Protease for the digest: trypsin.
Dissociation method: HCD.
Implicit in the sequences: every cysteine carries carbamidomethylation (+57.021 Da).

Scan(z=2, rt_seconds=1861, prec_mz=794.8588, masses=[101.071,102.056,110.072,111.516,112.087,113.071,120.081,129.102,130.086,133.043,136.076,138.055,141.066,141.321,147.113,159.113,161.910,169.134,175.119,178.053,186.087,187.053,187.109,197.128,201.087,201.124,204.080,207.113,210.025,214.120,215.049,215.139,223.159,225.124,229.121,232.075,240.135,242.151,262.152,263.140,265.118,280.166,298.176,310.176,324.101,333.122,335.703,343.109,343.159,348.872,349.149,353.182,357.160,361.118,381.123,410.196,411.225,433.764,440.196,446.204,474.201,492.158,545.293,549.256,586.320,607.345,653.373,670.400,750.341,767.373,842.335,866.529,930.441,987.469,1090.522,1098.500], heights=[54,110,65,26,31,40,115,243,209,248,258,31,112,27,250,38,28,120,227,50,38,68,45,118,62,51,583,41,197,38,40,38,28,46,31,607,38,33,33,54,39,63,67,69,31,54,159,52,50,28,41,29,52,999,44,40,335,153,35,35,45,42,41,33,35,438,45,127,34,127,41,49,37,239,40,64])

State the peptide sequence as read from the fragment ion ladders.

The precursor is at m/z 794.8588, its charge is 2+, and its neutral mass is 1587.703 Da.

Reading the y ions from the C-terminus, with water plus a proton (19.018) as the start:
y1 147.113: +128.095 = K
y2 310.176: +163.063 = Y
y3 411.225: +101.049 = T
y5 607.345: +196.120 = possibly P + V
y6 767.373: +160.028 = C(+57.02)
y7 930.441: +163.068 = Y
y8 987.469: +57.028 = G
What is left from the last y ion to MH+: 601.24 = a gap, left open

The b series goes from the N-terminus, and its starting value is a proton (1.007):
b2 232.075: +231.068 = possibly A + C(+57.02)
b3 361.118: +129.043 = E
b4 474.201: +113.083 = L/I

Joining the ladders at b 474.201 and y 987.469: 128.05 = Q

That gives <231.068>ELQGYC<196.120>TYK; these steps do not settle the rest. L stands for leucine or isoleucine, which have the same mass.

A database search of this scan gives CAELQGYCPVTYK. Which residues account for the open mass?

231.068 Da is C[+57.0215]A, whose residues add up to 231.068.
196.120 Da is PV, whose residues add up to 196.121.
Whole peptide: calculated 1587.706 Da, measured 1587.703.

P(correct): 0.99
Assigned peaks: y1 147.113, y2 310.176, y3 411.225, y5 607.345, y6 767.373, y7 930.441, y8 987.469, b2 232.075, b3 361.118, b4 474.201, y1-H2O 129.102, y1-NH3 130.086, y9-NH3 1098.500, y9-H2O²⁺ 549.256, b3-H2O 343.109, a1 133.043, a2 204.080, a3 333.122, a4 446.204, PV-CO internal 169.134, QG internal 186.087, PV internal 197.128, AE internal 201.087, VT internal 201.124, LQ internal 242.151, TY internal 265.118, PVT-H2O internal 280.166, PVT internal 298.176, YC internal 324.101, QGY internal 349.149, CPV internal 357.160, GYC internal 381.123, imm Q 101.071, imm E 102.056, imm Y 136.076